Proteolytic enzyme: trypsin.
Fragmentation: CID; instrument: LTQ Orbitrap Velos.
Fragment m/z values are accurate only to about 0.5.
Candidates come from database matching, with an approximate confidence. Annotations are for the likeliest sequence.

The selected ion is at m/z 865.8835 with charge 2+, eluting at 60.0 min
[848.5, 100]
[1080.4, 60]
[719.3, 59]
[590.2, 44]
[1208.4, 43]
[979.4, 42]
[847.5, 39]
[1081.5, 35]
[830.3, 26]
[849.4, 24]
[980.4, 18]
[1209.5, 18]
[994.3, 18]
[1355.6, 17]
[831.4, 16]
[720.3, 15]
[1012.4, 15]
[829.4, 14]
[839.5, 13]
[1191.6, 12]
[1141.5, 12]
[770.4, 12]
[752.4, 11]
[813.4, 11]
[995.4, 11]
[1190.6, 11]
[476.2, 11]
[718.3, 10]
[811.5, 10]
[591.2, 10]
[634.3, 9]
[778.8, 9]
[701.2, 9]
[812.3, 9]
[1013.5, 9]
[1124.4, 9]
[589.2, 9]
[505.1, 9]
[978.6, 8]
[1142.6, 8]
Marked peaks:
mz,ion
476.2,y4
590.2,y5 +N
719.3,y6 +E
979.4,y8 +LF
1080.4,y9 +T
1208.4,y10 +Q
1355.6,y11 +F
778.8,y13 2+ +NS
752.4,b7
1012.4,b9 +LF
1141.5,b10 +E
701.2,y6-H2O
505.1,b5-H2O
634.3,b6-NH3
847.5,b8-H2O
994.3,b9-H2O
1124.4,b10-NH3
591.2,y5 isotope
720.3,y6 isotope
980.4,y8 isotope
1013.5,b9 isotope
1081.5,y9 isotope
1142.6,b10 isotope
1209.5,y10 isotope
Best match: SSNSFQTLFENQ(deam)N(deam)GR (0.70); alternatively SSNSFQTLFEN(deam)QN(deam)GR (0.25)
These differ only in where the modification sits.
Neutral mass: 1729.752 Da